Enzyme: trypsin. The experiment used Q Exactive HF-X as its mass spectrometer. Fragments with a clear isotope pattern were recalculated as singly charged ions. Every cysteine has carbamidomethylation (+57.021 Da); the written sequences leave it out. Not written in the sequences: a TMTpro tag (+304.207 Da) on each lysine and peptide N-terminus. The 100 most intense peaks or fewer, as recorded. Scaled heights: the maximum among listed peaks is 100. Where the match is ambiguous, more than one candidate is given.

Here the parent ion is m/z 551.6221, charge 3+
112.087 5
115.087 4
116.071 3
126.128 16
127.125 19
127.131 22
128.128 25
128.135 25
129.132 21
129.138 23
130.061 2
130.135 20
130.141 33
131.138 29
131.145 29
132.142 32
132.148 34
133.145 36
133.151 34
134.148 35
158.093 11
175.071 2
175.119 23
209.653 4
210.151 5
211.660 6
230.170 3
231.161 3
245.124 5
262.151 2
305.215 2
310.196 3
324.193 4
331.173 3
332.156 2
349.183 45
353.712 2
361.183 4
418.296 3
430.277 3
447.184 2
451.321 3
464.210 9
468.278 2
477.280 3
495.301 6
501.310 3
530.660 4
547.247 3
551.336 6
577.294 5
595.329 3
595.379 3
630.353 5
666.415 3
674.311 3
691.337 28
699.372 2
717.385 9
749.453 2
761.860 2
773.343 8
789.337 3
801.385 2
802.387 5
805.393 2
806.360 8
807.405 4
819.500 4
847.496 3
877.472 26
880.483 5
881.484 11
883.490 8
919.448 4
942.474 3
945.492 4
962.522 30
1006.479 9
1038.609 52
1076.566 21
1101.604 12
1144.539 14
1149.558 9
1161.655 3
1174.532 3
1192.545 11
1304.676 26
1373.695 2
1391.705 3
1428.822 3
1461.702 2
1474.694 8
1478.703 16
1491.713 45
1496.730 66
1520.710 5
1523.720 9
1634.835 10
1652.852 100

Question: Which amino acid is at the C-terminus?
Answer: Arginine, written R.

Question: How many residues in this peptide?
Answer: The peptide is 12 residues long.

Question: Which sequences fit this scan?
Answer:
  RGESLDNLDSSR (confidence 99%)

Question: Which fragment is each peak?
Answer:
ion	m/z
precursor	1652.852
y3	349.183
reporter ion	133.145
reporter ion	134.148
reporter ion	133.151
reporter ion	132.148
reporter ion	130.141
reporter ion	132.142
b6	962.522
reporter ion	131.145
reporter ion	131.138
y6	691.337
b9	1304.676
reporter ion	128.128
reporter ion	128.135
y1	175.119
reporter ion	129.138
reporter ion	127.131
reporter ion	129.132
b7	1076.566
reporter ion	130.135
reporter ion	127.125
reporter ion	126.128
y11	1192.545
y1-NH3	158.093
y9	1006.479
y4	464.210
b4-NH3	717.385
y7	806.360
imm. R-NH3	112.087
b3-NH3	630.353
y2-NH3	245.124
y5	577.294
y8	919.448
b3^2	324.193
b6-NH3	945.492
a5	819.500
b1^2	231.161
y7-NH3	789.337
y3-H2O	331.173
y6-NH3	674.311
b10	1391.705
y11-H2O	1174.532
b8^2	595.329
b2-NH3	501.310
b5	847.496
b11-NH3	1461.702
b10-H2O	1373.695
y2	262.151
y4-NH3	447.184
tag ion	305.215
y3-NH3	332.156